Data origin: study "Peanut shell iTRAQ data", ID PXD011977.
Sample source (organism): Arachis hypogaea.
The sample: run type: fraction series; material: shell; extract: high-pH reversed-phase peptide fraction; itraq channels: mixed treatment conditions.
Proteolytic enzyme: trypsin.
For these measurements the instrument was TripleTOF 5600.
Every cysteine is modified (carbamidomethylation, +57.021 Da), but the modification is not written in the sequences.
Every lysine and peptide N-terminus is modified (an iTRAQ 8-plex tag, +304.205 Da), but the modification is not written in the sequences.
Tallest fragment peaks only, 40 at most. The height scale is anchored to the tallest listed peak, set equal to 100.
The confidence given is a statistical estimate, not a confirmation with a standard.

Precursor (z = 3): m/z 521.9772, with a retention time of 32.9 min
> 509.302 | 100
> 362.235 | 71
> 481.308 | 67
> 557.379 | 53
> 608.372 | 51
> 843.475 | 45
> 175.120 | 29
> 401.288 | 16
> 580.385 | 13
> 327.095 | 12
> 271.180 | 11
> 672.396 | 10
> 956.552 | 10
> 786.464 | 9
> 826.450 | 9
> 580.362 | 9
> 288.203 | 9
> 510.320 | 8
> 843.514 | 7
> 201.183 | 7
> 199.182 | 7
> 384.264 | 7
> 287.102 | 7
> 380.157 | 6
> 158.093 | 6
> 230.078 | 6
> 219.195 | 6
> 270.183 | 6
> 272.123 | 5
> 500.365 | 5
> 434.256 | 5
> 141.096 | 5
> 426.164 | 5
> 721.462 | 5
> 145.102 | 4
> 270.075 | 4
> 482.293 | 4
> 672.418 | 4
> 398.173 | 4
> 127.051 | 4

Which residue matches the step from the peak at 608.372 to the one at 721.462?
The residue matching the gap of 113.090 is leucine or isoleucine (L/I), residue mass 113.084.

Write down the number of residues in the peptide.
12 residues.

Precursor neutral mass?
1562.910 Da; that is (m/z − 1.00728) times 3.

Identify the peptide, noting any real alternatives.
GFVLGNDGVLLR - 99%

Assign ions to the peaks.
- y1-NH3, 158.093
- y1, 175.120
- int. ND, 230.078
- int. VLG, 270.183
- y2-NH3, 271.180
- int. DGV, 272.123
- y2, 288.203
- b1, 362.235
- y3-NH3, 384.264
- y3, 401.288
- a2, 481.308
- y4, 500.365
- b2, 509.302
- y5, 557.379
- a3, 580.385
- b3, 608.372
- y6, 672.396
- b4, 721.462
- y8-NH3, 826.450
- y8, 843.475
- y9, 956.552

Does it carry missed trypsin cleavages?
Zero missed sites.